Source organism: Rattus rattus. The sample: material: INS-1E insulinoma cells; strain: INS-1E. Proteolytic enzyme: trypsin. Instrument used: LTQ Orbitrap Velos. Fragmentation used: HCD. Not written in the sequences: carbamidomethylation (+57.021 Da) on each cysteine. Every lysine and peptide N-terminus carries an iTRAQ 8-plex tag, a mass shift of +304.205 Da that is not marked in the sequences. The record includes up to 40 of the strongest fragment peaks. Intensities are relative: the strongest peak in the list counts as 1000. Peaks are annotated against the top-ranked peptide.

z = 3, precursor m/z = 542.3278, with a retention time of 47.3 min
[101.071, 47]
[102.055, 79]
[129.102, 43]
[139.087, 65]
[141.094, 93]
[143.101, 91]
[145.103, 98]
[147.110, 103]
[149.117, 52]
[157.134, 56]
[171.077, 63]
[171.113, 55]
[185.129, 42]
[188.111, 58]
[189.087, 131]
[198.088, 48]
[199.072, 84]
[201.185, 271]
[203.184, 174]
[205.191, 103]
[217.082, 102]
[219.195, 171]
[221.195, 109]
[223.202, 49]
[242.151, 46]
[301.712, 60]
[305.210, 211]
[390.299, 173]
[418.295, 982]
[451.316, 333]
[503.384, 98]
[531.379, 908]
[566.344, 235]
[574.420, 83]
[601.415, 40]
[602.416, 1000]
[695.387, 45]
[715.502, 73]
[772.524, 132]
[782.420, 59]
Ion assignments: 451.32 is y_1, 566.34 is y_2, 695.39 is y_3, 782.42 is y_4, 418.30 is b_1, 531.38 is b_2, 602.42 is b_3, 715.50 is b_4, 772.52 is b_5, 390.30 is a_1, 503.38 is a_2, 574.42 is a_3, 157.13 is internal LA-CO, 171.11 is internal IG, 185.13 is internal LA, 189.09 is internal SE-CO, 199.07 is internal SE-H2O, 217.08 is internal SE, 242.15 is internal AIG, 102.06 is Imm-E, 305.21 is cleaved tag
Likeliest peptide: ILAIGASEDK (firm)
Modifications: only the fixed ones
Elemental formula: C58[13C]14H125N17[15N]2O22
Calculated monoisotopic mass: 1623.9657 Da
Share of listed intensity explained: 74%
Backbone bonds with an ion: 9 of 9
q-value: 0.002
Protein: Dihydrolipoyllysine-residue acetyltransferase component of pyruvate dehydrogenase complex, mitochondrial (Dlat, P08461)
Measured neutral mass: 1623.962 Da